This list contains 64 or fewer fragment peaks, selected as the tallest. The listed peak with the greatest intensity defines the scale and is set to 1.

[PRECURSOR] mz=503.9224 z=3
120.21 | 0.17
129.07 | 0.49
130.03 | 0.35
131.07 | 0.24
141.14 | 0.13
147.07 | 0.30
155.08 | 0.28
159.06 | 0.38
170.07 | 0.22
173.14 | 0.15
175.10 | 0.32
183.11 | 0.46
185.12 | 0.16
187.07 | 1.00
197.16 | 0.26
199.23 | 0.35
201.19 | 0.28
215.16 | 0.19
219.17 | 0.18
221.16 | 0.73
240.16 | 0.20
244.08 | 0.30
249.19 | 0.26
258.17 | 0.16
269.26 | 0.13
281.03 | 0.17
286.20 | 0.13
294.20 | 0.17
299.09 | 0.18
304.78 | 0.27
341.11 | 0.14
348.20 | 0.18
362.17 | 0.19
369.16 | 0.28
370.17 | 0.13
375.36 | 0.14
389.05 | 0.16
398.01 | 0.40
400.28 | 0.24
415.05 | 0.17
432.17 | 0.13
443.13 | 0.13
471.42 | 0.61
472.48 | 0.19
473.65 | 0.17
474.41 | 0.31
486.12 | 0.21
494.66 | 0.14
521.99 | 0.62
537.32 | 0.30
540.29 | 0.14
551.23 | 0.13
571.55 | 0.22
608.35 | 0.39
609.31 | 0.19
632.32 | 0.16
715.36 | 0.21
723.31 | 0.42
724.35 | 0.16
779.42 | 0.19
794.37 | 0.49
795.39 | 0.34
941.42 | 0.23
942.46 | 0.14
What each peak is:
| m/z | ion |
|---|---|
| 129.07 | y1-H2O |
| 147.07 | y1 |
| 155.08 | a2 |
| 183.11 | b2 |
| 240.16 | b3 |
| 244.08 | y2 |
| 269.26 | y4²⁺ |
| 304.78 | y5²⁺ |
| 341.11 | a4 |
| 362.17 | y6²⁺ |
| 369.16 | b4 |
| 398.01 | y7²⁺ |
| 400.28 | y3 |
| 471.42 | y8²⁺ |
| 521.99 | y9²⁺ |
| 537.32 | y4 |
| 551.23 | b6-H2O |
| 571.55 | y10²⁺ |
| 608.35 | y5 |
| 609.31 | y5 iso1 |
| 723.31 | y6 |
| 724.35 | y6 iso1 |
| 794.37 | y7 |
| 941.42 | y8 |
| 942.46 | y8 iso1 |
Possible identities: {"[Ammonia-loss]-QAGEVTFADAHRPK": 0.99}
PTMs: ammonia loss on the N-terminus
Elemental formula: C66H100N20O21
Theoretical neutral mass: 1508.7372 Da
Precursor mass error: +5.4 ppm
Bonds covered: 12 of 13
Source protein: Serine/arginine-rich splicing factor 5 (Srsf5, Q09167)
Organism: Rattus norvegicus
Measured neutral mass: 1508.745 Da
Order not shown by the fragments: Q1-A2

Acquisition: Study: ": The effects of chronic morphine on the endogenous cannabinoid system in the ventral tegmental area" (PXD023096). Species sampled: Rattus norvegicus. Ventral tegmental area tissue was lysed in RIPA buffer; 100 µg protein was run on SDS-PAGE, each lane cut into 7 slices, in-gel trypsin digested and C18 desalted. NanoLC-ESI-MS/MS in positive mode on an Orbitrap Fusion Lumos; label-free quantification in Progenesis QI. The sample: strain: Sprague Dawley; material: ventral tegmental area tissue; extract: RIPA lysate, SDS-PAGE in-gel trypsin digest. Mass spectrometer: Orbitrap Fusion Lumos. Fragment tolerance: 0.5 m/z.